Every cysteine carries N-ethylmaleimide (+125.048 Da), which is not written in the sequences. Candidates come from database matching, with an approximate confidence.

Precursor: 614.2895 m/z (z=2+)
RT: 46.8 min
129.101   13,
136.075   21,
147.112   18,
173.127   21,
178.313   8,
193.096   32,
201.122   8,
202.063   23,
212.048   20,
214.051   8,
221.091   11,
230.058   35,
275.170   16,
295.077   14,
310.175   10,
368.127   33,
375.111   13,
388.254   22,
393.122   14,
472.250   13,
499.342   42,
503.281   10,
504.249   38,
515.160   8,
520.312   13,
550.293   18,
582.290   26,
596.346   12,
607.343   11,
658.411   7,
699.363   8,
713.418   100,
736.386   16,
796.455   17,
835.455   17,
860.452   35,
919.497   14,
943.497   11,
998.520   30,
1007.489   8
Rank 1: GYM(+15.99)M(+15.99)PLDLGAK (0.99)
Precursor error: -2.5 ppm
Explained intensity: 55%
Cleavages seen: 7 of 10
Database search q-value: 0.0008
Neutral mass: 1226.564 Da
Assigned peaks: y1-H2O 129.101, imm Y 136.075, y1 147.112, a2 193.096, y2-NH3 201.122, b2 221.091, y3 275.170, M(+15.99)M(+15.99) internal 295.077, b3 368.127, y4 388.254, y9-CH4SO++ 472.250, y5 503.281, y9++ 504.249, b4 515.160, p-CH4SO++ 582.290, y7 713.418, y8-CH4SO 796.455, y8 860.452, y9 1007.489

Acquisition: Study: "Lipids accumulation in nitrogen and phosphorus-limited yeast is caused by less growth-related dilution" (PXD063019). Organisms in this study: Yarrowia lipolytica and Rhodotorula toruloides. Sample details: strain: IFO0880; material: cells; method: label-free data-dependent acquisition, Orbitrap Fusion Lumos. Protease: trypsin. Which fragmentation method? HCD.